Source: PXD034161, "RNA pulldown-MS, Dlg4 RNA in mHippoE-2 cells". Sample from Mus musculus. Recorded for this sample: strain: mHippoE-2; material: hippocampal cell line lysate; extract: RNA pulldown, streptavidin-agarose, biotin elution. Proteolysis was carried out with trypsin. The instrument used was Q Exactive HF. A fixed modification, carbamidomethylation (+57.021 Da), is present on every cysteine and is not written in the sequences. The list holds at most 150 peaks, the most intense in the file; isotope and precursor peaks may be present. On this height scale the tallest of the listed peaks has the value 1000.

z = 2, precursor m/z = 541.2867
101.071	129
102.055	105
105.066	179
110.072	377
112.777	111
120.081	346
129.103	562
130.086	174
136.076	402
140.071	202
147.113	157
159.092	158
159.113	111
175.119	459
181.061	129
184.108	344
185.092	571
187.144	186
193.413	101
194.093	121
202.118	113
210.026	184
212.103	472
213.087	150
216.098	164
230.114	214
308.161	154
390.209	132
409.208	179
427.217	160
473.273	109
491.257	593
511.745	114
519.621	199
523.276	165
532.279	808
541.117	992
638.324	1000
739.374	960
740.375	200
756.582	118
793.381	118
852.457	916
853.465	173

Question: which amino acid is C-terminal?
R, arginine.

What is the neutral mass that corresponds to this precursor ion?
Using (m/z − 1.00728) × 2, the mass is 1080.559 Da.

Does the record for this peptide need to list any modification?
Nope.

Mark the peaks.
ion	m/z
a1+	101.071
immonium F	120.081
y1+	175.119
a2+	202.118
b2-H2O+	212.103
b2-NH3+	213.087
internal TN	216.098
b2+	230.114
y3+	390.209
b4-NH3+	427.217
y4+	491.257
p-H2O++	532.279
y5+	638.324
y6+	739.374
y6+ isotope	740.375
y7+	852.457
y7+ isotope	853.465

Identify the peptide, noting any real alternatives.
{"QTLTFTTNR": "confident, 99%"}

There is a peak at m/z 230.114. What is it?
The annotation at m/z 230.114 is b2+, which stands for the first 2 residues (QT), charge 1+.

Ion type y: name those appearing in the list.
y1, y3, y4, y5, y6 and y7.